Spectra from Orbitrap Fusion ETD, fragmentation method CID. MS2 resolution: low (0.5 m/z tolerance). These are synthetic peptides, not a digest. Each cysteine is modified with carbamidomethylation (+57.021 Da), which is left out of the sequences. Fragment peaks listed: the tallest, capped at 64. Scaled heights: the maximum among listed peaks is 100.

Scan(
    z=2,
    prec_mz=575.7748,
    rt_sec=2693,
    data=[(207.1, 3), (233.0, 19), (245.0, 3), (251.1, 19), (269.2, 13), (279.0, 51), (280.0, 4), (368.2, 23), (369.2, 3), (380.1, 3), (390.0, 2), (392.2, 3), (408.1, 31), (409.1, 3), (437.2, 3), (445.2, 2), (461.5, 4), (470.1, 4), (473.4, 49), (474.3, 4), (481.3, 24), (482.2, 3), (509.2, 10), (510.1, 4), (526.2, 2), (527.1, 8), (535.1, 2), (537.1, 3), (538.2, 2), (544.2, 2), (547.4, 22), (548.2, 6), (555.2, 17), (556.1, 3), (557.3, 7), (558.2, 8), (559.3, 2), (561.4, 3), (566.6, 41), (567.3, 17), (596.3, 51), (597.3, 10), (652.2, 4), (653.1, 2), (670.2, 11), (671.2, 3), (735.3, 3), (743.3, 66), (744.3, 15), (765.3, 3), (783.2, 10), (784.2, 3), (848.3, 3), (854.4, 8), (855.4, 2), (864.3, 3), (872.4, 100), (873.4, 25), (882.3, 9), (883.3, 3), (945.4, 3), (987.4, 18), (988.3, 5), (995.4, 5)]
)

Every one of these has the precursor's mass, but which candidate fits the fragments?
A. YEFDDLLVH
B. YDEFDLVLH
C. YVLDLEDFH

YDEFDLVLH, listed as B. Tally of matched b and y ions: 8 for A, 15 for B and 5 for C.

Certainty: 99%
Fragment assignments: [(251.1, "y2-H2O or a2"), (269.2, "y2"), (279.0, "b2"), (368.2, "y3"), (369.2, "y3 iso1"), (380.1, "a3"), (390.0, "b3-H2O"), (408.1, "b3"), (409.1, "b3 iso1"), (481.3, "y4"), (482.2, "y4 iso1"), (537.1, "b4-H2O"), (555.2, "b4"), (556.1, "b4 iso1"), (566.6, "precursor-H2O++"), (596.3, "y5"), (597.3, "y5 iso1"), (652.2, "b5-H2O"), (670.2, "b5"), (671.2, "b5 iso1"), (743.3, "y6"), (744.3, "y6 iso1"), (765.3, "b6-H2O"), (783.2, "b6"), (784.2, "b6 iso1"), (864.3, "b7-H2O"), (872.4, "y7"), (873.4, "y7 iso1"), (882.3, "b7"), (883.3, "b7 iso1"), (987.4, "y8"), (988.3, "y8 iso1"), (995.4, "b8")]